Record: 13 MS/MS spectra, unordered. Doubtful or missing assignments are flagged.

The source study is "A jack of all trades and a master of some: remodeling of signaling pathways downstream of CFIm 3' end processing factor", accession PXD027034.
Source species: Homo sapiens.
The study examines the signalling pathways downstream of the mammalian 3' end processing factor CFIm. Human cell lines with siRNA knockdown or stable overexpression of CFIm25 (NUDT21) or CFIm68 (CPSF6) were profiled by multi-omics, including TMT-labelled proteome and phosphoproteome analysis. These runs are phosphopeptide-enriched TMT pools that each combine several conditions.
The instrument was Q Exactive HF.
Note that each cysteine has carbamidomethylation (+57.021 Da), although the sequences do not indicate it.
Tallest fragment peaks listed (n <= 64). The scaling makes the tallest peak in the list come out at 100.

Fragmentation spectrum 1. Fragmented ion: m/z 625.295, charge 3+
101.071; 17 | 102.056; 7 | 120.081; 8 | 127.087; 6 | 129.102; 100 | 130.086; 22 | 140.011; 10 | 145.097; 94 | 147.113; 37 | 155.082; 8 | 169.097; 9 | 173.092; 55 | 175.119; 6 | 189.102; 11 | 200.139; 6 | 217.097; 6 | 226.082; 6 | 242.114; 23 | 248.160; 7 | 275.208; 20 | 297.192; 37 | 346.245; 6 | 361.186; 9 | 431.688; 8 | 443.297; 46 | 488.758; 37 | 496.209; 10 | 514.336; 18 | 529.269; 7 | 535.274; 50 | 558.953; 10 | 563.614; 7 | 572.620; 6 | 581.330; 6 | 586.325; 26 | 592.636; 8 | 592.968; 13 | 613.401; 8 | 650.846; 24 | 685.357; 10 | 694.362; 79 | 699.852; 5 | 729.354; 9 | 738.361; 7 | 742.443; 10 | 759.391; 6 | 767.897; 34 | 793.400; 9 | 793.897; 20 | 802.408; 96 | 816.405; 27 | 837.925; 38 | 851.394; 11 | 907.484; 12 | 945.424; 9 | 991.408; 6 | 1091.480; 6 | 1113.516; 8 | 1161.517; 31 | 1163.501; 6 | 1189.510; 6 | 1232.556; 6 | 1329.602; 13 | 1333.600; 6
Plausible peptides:
- TAS[Phospho]FSESRADEVAPAKK (98%)
PTMs: phosphorylation on S3
Theoretical neutral mass: 1872.8619 Da
Residues the ladder does not order: T1-A2, S7-D10
Peak annotations:
  102.056 immonium E
  120.081 immonium F
  129.102 y1-H2O
  130.086 y1-NH3
  145.097 a2
  147.113 y1
  155.082 b2-H2O
  169.097 AP internal
  173.092 b2
  200.139 AK internal
  242.114 b3-H3PO4
  275.208 y2
  297.192 PAK internal
  346.245 y3
  443.297 y4
  514.336 y5
  586.325 y11++
  592.636 prec-H3PO4+++
  592.968 prec-H3PO4+++ iso1
  613.401 y6
  650.846 y12++
  685.357 y13-H2O++
  694.362 y13++
  742.443 y7
  767.897 y14++
  802.408 y15-H3PO4++
  837.925 y16-H3PO4++
  851.394 y15++
  1163.501 b11-H3PO4
  1333.600 b13-H3PO4

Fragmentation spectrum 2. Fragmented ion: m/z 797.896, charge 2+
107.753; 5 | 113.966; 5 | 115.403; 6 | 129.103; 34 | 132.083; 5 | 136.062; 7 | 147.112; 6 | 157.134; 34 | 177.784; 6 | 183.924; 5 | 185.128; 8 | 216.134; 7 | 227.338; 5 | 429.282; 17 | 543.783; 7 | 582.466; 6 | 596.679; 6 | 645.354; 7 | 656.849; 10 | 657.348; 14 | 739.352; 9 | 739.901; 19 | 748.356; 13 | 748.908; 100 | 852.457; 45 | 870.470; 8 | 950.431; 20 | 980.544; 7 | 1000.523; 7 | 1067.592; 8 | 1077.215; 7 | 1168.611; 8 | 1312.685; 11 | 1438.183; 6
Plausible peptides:
- AIGSTSKPQES[Phospho]PKGK (99%)
PTMs: phosphorylation on S11
Theoretical neutral mass: 1593.7764 Da
Residues the ladder does not order: A1-I2, G3-K7, P8-Q9, E10-S11, P12-G14
Peak annotations:
  129.103 y1-H2O
  147.112 y1
  157.134 a2
  185.128 b2
  216.134 SK internal
  429.282 y4
  645.354 b7
  656.849 y13-H3PO4++
  657.348 y13-H3PO4++ iso1
  748.908 prec-H3PO4++
  852.457 b9-H2O
  870.470 b9
  950.431 y8
  980.544 y9-H3PO4
  1067.592 y10-H3PO4
  1312.685 y13-H3PO4

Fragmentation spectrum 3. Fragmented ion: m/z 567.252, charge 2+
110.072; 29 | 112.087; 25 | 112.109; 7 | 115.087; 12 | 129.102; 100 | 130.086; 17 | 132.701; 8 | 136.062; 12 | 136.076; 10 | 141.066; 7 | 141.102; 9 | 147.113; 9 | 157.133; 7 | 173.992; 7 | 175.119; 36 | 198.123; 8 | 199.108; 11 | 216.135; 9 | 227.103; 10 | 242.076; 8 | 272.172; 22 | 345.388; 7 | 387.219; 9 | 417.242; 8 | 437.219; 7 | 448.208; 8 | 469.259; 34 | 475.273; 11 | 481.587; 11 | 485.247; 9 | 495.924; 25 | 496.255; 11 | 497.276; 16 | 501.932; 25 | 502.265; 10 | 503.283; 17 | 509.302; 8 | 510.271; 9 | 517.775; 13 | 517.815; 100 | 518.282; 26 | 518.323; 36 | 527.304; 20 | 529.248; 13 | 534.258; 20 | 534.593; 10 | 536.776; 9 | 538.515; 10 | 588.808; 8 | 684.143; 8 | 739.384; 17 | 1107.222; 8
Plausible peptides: unassigned

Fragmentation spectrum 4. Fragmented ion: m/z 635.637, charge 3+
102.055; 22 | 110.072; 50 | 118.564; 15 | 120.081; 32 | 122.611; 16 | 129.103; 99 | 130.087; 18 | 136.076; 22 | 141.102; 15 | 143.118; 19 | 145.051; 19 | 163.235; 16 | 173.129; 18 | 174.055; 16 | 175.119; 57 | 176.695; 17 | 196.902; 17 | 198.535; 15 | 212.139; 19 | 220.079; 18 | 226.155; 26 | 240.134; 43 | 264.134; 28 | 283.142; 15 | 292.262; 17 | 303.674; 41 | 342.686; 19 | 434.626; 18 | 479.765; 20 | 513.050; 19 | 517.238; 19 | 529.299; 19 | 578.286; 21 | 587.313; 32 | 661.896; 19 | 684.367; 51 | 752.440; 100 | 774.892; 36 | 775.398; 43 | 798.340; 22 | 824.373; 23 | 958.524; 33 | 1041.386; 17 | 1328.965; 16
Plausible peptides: no peptide assigned

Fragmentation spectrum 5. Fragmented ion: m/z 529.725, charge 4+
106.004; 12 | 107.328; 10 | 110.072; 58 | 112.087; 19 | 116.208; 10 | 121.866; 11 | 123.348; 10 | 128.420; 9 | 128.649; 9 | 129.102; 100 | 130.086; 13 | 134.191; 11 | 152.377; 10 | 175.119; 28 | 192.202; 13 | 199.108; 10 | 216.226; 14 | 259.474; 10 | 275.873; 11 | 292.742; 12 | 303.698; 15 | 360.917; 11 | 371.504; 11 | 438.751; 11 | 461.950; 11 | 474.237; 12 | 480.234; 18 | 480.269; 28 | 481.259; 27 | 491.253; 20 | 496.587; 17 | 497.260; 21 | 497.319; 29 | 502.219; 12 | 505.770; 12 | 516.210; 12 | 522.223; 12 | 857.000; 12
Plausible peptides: no reliable match

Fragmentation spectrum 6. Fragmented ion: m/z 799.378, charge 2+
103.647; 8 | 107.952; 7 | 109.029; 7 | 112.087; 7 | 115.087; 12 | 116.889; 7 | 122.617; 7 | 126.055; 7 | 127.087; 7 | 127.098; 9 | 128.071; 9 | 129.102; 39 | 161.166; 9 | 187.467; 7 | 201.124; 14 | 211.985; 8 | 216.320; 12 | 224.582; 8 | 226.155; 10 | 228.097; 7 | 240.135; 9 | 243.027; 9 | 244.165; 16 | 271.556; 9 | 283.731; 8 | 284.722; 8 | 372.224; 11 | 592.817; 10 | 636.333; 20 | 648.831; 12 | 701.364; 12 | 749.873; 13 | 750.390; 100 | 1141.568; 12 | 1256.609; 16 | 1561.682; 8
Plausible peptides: unidentified

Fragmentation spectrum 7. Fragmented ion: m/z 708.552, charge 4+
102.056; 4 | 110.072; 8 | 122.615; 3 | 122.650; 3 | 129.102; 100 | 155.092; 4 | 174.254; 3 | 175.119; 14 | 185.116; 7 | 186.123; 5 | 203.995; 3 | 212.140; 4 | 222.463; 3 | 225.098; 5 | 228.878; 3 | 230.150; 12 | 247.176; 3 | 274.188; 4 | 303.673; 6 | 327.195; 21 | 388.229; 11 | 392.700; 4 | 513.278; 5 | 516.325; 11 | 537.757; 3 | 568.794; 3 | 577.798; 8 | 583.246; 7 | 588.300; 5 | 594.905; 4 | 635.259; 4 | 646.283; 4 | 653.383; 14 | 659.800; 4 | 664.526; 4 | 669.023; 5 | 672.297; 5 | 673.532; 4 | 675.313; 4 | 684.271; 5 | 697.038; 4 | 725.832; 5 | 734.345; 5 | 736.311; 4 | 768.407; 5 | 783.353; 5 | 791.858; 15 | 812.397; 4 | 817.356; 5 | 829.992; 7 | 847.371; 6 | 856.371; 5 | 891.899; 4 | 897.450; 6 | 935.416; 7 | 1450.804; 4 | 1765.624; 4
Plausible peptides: not identified

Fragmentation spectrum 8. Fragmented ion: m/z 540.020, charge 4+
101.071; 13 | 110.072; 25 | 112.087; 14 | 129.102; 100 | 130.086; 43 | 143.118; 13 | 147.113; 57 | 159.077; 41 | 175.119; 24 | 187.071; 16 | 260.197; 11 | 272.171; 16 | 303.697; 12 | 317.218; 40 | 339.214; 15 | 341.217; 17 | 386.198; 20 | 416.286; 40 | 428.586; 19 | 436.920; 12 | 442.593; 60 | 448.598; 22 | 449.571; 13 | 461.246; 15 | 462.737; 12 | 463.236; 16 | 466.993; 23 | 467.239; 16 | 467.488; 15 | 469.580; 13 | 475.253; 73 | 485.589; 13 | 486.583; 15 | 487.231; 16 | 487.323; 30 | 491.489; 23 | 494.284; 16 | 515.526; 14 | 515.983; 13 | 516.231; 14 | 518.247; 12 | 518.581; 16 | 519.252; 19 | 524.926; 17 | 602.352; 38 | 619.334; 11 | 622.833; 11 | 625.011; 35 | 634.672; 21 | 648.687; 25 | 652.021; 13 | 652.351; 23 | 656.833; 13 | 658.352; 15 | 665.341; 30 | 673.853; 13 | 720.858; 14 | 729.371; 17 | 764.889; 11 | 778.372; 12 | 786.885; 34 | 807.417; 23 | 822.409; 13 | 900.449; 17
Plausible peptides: not identified

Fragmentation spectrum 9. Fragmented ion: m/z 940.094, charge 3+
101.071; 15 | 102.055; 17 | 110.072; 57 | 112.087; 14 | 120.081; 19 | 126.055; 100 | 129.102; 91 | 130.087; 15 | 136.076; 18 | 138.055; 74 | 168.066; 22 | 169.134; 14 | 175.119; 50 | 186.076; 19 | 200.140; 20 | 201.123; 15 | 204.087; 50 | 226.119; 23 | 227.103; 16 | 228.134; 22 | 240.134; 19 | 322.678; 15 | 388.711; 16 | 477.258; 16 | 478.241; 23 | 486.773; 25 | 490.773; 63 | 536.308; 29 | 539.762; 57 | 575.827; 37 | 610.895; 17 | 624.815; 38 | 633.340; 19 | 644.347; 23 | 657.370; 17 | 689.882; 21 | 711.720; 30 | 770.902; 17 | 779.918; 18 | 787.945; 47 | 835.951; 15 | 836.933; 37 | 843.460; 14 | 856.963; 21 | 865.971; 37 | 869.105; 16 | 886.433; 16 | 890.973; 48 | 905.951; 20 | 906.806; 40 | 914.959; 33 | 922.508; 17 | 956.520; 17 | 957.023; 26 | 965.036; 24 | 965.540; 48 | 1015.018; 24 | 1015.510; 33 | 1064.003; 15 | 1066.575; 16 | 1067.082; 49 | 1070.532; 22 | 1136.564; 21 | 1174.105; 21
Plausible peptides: no peptide assigned

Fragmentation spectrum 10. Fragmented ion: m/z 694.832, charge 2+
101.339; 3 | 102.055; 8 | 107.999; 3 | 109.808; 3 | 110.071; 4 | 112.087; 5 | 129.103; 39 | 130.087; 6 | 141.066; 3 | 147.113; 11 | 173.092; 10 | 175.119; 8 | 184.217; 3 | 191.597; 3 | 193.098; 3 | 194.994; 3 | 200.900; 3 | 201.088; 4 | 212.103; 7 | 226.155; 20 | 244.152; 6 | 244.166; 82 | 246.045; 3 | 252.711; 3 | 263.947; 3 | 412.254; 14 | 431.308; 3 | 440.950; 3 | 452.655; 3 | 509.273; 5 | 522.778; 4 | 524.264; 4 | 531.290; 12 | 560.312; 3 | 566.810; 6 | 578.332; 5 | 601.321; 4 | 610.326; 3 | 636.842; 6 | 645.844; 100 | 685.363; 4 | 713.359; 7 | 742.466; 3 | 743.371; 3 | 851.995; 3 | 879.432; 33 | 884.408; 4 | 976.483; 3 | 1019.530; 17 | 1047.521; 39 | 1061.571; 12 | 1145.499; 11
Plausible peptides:
- ASAPERTPS[Phospho]PAPK (98%)
PTMs: phosphorylation on S9
Theoretical neutral mass: 1387.6497 Da
Residues the ladder does not order: A1-T7, P8-S9, P10-A11
Peak annotations:
  102.055 immonium E
  112.087 immonium R-NH3
  129.103 y1-H2O
  130.087 y1-NH3
  141.066 b2-H2O
  147.113 y1
  212.103 b3-H2O
  226.155 y2-H2O
  244.166 y2
  412.254 y4
  524.264 b11-H3PO4++
  531.290 y10-H3PO4++
  566.810 y11-H3PO4++
  578.332 y6-H3PO4
  610.326 y12-H3PO4++
  645.844 prec-H3PO4++
  685.363 a7
  713.359 b7
  879.432 b9-H3PO4
  976.483 b10-H3PO4
  1047.521 b11-H3PO4
  1061.571 y10-H3PO4
  1145.499 b11

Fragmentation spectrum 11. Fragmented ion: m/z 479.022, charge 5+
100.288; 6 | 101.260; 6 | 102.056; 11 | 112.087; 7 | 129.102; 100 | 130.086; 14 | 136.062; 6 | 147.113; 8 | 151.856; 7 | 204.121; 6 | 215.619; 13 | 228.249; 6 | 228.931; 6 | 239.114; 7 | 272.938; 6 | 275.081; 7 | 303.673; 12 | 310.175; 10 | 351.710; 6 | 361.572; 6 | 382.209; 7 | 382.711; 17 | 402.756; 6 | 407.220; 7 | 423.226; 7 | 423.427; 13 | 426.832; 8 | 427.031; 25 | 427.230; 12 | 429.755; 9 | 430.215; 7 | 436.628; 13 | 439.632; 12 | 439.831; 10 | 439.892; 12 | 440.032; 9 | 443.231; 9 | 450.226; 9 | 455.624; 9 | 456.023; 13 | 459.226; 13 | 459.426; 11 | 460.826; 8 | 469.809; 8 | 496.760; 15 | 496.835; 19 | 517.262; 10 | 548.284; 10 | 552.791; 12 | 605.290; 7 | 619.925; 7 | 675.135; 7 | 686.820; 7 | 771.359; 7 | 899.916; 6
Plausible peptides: no confident match

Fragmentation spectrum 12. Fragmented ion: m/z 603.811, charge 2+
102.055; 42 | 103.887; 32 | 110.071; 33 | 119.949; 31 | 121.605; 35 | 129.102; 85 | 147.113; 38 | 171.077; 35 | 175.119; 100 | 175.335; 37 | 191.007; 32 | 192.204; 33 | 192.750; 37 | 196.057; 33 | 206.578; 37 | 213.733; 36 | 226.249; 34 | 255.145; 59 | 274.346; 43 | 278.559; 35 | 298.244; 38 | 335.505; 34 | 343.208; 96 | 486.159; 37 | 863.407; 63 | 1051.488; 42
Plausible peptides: no peptide assigned

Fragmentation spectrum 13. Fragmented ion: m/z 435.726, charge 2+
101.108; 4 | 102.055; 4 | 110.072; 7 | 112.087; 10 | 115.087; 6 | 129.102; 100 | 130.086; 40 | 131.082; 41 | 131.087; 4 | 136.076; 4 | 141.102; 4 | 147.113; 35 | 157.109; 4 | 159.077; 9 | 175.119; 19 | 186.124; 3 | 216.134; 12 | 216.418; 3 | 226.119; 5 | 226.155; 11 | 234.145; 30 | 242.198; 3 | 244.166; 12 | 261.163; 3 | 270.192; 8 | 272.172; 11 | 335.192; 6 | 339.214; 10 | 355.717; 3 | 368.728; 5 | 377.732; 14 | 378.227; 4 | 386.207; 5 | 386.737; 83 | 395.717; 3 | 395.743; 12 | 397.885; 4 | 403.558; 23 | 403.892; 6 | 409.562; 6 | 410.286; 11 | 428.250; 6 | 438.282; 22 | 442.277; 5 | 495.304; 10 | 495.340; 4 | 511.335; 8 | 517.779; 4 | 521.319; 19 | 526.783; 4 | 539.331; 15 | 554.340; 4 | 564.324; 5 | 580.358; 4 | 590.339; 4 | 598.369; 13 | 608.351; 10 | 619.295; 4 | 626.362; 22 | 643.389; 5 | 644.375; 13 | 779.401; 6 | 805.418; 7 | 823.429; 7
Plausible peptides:
- RIS[Phospho]VTSK (85%)
- RLS[Phospho]VTSK (15%)
I/L variants: identical fragment masses.
PTMs: phosphorylation on S3
Theoretical neutral mass: 869.4372 Da
Residues the ladder does not order: R1-I2, S3-V4
Peak annotations, assuming the first:
  101.108 immonium K
  112.087 immonium R-NH3
  129.102 y1-H2O
  130.086 y1-NH3
  147.113 y1
  216.134 y2-H2O
  234.145 y2
  242.198 a2
  270.192 b2
  335.192 y3
  339.214 b3-H3PO4
  386.737 prec-H3PO4++
  438.282 b4-H3PO4
  539.331 b5-H3PO4
  619.295 b5-H2O
  626.362 b6-H3PO4